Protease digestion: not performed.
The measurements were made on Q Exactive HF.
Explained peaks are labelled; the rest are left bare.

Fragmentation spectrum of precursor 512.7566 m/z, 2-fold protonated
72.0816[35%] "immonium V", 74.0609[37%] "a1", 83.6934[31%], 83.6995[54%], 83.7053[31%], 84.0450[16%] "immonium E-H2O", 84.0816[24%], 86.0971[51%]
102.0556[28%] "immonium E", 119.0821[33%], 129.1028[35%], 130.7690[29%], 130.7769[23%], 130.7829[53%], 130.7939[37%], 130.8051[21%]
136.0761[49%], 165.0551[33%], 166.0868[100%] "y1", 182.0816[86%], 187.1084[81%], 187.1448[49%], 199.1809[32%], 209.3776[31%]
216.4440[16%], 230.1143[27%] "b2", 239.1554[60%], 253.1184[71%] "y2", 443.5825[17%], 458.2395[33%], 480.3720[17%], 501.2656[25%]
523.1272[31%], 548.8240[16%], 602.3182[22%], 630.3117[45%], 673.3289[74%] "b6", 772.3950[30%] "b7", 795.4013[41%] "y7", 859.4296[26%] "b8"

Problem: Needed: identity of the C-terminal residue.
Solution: Phenylalanine, symbol F.

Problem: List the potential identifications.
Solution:
* TQGRTEVSF, 99%

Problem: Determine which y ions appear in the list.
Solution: y1, y2 and y7.

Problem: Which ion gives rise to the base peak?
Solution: m/z 166.0868 represents y1, namely the last residue (F), charge 1+.

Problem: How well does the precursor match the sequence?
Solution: The theoretical value, m/z 512.7565, yields a relative error of +0.1 ppm.

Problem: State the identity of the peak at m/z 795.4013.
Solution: The signal at m/z 795.4013 is annotated y7: the last 7 residues (GRTEVSF), charge 1+.